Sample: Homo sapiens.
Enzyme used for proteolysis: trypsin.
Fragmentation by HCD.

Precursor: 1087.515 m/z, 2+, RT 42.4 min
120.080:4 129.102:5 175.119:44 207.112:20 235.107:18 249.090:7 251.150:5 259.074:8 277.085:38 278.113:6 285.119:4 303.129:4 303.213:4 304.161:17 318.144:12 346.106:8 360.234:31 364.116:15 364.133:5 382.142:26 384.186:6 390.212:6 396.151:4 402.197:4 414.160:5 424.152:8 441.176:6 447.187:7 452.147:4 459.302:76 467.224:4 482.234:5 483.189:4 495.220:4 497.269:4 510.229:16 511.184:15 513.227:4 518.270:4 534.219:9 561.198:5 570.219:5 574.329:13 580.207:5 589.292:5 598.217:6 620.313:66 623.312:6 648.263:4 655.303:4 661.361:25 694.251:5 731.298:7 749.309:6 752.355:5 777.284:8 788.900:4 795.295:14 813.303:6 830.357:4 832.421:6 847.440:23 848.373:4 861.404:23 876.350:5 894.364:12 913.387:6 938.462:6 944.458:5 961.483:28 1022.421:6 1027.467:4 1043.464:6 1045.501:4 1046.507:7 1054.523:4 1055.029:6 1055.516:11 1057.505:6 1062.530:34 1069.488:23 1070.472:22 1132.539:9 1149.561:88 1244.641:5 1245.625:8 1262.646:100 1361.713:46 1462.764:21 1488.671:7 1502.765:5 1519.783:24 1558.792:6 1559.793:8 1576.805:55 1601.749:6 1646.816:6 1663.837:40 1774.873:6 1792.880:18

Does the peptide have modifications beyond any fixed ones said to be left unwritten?
Yes, as follows: oxidation on M3.

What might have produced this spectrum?
SFM(+15.99)ESGGTVLSTNWSDVGKR
Probability: 99%

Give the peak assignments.
ion	m/z
immonium F	120.080
y1	175.119
a2	207.112
b2	235.107
int M(+15.99)E-CO	249.090
int M(+15.99)E-H2O	259.074
int M(+15.99)E	277.085
int STN-H2O	285.119
int STN	303.129
y2	303.213
b3-CH4SO	318.144
int M(+15.99)ES-H2O	346.106
y3	360.234
int M(+15.99)ES	364.116
b3-H2O	364.133
b3	382.142
int FM(+15.99)E	424.152
b4-CH4SO	447.187
y4	459.302
a4	483.189
b4	511.184
b5-CH4SO	534.219
a5	570.219
y5	574.329
b5-H2O	580.207
b5	598.217
y11-NH3 2+	623.312
b7-CH4SO	648.263
y6	661.361
b7-H2O	694.251
b8-CH4SO	749.309
y15 2+	788.900
b8-H2O	795.295
b8	813.303
y16 2+	832.421
y7	847.440
b9-CH4SO	848.373
b9-H2O	894.364
y8-NH3	944.458
y8	961.483
y9-NH3	1045.501
p-CH4SO 2+	1055.516
y9	1062.530
y10-NH3	1132.539
y10	1149.561
y11-H2O	1244.641
y11-NH3	1245.625
y11	1262.646
y12	1361.713
y13	1462.764
y14-NH3	1502.765
y14	1519.783
y15-H2O	1558.792
y15-H2O isotope	1559.793
y15	1576.805
y16-NH3	1646.816
y16	1663.837
y17-H2O	1774.873
y17	1792.880